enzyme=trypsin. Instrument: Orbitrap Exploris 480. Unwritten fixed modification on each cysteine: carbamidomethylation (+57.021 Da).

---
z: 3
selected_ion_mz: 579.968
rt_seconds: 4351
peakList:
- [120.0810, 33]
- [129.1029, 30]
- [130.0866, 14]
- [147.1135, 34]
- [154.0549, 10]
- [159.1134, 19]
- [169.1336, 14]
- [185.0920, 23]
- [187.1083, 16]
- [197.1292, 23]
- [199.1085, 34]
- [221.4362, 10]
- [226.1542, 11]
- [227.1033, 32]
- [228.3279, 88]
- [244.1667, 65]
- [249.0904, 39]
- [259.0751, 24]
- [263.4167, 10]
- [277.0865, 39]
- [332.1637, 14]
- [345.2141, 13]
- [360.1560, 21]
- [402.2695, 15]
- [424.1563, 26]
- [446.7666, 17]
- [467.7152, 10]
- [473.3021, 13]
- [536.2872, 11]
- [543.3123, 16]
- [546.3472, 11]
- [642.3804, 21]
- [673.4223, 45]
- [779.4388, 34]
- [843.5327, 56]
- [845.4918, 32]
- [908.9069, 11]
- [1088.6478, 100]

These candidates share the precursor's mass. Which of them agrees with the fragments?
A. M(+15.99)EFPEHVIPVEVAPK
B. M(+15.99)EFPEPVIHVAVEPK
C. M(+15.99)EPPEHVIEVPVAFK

Choice B, M(+15.99)EFPEPVIHVAVEPK. Number of matched b and y ions: 7 for A, 10 for B and 2 for C.

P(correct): 99%
Labelled peaks: 147.1135 [y1]; 244.1667 [y2]; 187.1083 [y3²⁺]; 543.3123 [y5]; 642.3804 [y6]; 779.4388 [y7]; 446.7666 [y8²⁺]; 1088.6478 [y10]; 277.0865 [b2]; 424.1563 [b3]; 129.1029 [y1-H2O]; 130.0866 [y1-NH3]; 226.1542 [y2-H2O]; 259.0751 [b2-H2O]; 360.1560 [b3-CH4SO]; 249.0904 [a2]; 169.1336 [int. PV-CO]; 197.1292 [int. PV]; 199.1085 [int. PE-CO]; 227.1033 [int. PE]; 120.0810 [Imm-F]